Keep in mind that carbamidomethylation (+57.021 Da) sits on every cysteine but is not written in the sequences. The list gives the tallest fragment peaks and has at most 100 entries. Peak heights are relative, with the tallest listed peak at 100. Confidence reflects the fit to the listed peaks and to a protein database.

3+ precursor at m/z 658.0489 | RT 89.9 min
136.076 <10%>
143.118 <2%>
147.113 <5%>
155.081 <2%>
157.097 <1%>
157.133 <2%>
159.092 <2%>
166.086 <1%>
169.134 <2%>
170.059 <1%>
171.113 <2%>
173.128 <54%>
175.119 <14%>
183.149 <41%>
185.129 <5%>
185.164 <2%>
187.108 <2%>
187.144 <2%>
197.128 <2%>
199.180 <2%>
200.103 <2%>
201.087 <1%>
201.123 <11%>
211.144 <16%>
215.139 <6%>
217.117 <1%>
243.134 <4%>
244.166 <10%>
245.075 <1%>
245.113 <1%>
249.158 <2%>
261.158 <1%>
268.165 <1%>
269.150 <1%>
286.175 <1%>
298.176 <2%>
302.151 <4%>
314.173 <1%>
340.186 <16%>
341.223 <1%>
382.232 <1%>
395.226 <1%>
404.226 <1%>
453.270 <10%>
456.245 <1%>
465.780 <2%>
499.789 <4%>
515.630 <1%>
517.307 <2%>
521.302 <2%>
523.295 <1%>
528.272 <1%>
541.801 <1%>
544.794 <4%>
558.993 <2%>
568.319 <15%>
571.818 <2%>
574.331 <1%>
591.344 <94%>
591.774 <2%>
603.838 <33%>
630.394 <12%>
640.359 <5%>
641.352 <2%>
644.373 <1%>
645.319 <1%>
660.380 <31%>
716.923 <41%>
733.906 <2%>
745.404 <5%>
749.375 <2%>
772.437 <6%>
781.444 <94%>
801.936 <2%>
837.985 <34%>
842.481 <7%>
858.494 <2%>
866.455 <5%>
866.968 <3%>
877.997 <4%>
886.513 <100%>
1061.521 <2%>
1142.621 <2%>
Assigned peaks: no ion series assigned
Sequence: none found

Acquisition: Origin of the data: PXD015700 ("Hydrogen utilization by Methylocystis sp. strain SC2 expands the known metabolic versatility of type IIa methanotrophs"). Sample origin: Methylocystis hydrogenophila. Recorded for this sample: strain: SC2; material: cells. Protease used: trypsin. The instrument in this experiment was Q Exactive.